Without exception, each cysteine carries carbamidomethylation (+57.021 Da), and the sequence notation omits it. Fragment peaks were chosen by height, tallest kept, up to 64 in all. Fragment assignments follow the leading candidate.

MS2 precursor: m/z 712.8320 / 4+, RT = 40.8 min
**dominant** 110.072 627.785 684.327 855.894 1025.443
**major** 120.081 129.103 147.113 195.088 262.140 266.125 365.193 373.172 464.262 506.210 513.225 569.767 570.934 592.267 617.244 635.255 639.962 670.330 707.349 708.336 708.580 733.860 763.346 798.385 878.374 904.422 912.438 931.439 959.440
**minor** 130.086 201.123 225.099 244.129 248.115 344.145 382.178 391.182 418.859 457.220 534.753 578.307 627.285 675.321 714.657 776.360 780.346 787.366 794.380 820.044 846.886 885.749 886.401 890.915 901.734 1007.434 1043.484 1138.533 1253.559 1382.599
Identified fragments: y1 (147.113) | y2 (262.140) | y3 (391.182) | y4 (506.210) | y5 (635.255) | y6 (763.346) | y6^2 (382.178) | y7 (878.374) | y8 (1025.443) | y8^2 (513.225) | y9 (1138.533) | y9^2 (569.767) | y10 (1253.559) | y10^2 (627.285) | y11 (1382.599) | y15^2 (890.915) | y16^2 (959.440) | y16^3 (639.962) | y18^3 (714.657) | y24^3 (904.422) | b2 (195.088) | b3 (266.125) | b4 (365.193) | b5 (464.262) | b6 (578.307) | b7 (707.349) | b8 (794.380) | b9 (931.439) | b10^2 (534.753) | b11^2 (592.267) | b12^2 (627.785) | b12^3 (418.859) | b13^2 (684.327) | b14^2 (733.860) | b15^2 (798.385) | b16^2 (855.894) | b16^3 (570.934) | b17^2 (912.438) | b19^2 (1043.484) | b22^3 (820.044) | y1-H2O (129.103) | y1-NH3 (130.086) | y2-H2O (244.129) | y3-H2O (373.172) | y5-H2O (617.244) | y8-H2O (1007.434) | b3-H2O (248.115) | b9-H2O^2 (457.220) | b13-H2O^2 (675.321) | b16-H2O^2 (846.886) | p-H2O^4 (708.336) | p-NH3^4 (708.580) | internal SH (225.099) | internal VED (344.145) | immonium H (110.072) | immonium F (120.081)
Candidate: HGAVVNESHHDALVEDIFDKEDEDK 99%
PTMs: none | Calculated monoisotopic mass: 2847.2947 Da | Precursor error: +1.5 ppm | Intensity explained: 95% | Bonds covered: 24 of 24 | Protein: Peptidyl-prolyl cis-trans isomerase FKBP14 (FKBP14, Q9NWM8) | Location: 171-195 | Observed mass: 2847.299 Da

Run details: Sample species: Homo sapiens. Cleaved with trypsin. These are HCD spectra.